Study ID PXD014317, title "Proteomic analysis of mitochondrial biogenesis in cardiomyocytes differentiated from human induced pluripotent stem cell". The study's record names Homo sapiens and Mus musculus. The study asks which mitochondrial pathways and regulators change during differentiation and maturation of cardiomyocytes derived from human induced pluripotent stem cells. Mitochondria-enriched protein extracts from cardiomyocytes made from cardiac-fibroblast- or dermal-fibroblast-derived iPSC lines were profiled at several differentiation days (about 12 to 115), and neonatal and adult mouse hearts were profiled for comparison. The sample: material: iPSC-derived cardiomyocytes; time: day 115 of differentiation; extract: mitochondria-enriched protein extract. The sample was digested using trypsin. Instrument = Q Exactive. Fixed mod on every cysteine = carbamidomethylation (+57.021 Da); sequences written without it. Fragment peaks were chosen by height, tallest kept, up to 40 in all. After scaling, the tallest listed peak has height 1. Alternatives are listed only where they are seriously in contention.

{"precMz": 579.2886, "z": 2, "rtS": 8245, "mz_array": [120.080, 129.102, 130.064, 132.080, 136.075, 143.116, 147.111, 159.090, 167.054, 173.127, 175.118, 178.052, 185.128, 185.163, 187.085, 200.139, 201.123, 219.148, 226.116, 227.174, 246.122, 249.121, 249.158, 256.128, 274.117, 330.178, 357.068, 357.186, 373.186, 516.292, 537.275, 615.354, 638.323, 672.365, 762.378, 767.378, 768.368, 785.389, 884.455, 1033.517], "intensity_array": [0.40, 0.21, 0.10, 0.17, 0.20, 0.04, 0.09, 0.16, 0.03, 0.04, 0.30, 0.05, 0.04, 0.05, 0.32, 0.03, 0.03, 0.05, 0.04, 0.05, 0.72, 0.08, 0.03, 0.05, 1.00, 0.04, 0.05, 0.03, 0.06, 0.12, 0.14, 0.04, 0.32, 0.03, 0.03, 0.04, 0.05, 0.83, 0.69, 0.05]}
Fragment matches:
m/z 175.118: y1
m/z 537.275: y4
m/z 638.323: y5
m/z 785.389: y6
m/z 884.455: y7
m/z 274.117: b2
m/z 373.186: b3
m/z 357.186: y3-NH3
m/z 767.378: y6-H2O
m/z 768.368: y6-NH3
m/z 246.122: a2
m/z 249.121: FT internal
m/z 120.080: immonium F
m/z 136.075: immonium Y
m/z 159.090: immonium W
Peptide call: SWVFTYAQR, probability 0.99
Modified residues: none; Chemical formula: C55H76N14O14; Error: -3.4 ppm; Explained intensity: 74%; Protein: SPRY domain-containing protein 4 (SPRYD4, Q8WW59); Position in protein: 121-129; Protein's organism: Homo sapiens